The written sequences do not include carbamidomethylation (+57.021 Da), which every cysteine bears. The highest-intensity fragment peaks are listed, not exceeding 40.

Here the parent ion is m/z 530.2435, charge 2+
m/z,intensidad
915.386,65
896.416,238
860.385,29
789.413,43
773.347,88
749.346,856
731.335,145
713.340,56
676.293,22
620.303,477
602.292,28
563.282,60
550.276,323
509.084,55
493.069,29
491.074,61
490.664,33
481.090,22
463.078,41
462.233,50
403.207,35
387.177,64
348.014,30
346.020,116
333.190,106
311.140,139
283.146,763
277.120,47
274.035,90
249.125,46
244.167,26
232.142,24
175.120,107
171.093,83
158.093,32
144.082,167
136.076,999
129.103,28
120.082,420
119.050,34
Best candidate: YFQ[Deamidated]GTEGTR
Reliability: secure, 99%
Modifications: deamidation on Q3
Monoisotopic mass: 1058.4669 Da
Bond coverage: 7 of 8
Source protein: Repetin (RPTN, Q6XPR3)
Taxon: Homo sapiens
Precursor neutral mass: 1058.472 Da
Identified fragments:
y1 175.12
y3 333.19
y4 462.23
y5 563.28
y6 620.30
y7 749.35
y8 896.42
b2 311.14
y1-NH3 158.09
y6-H2O 602.29
y7-H2O 731.34
a2 283.15
FQ[Deamidated]-CO internal 249.13
FQ[Deamidated] internal 277.12
imm. F 120.08
imm. Y 136.08

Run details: Species of origin: Homo sapiens. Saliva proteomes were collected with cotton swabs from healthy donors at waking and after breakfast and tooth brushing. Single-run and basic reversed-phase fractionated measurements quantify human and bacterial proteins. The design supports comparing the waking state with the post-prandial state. Recorded for this sample: material: saliva; clinical group: healthy; fraction: 8. Enzyme: trypsin. Precursors were fragmented using HCD.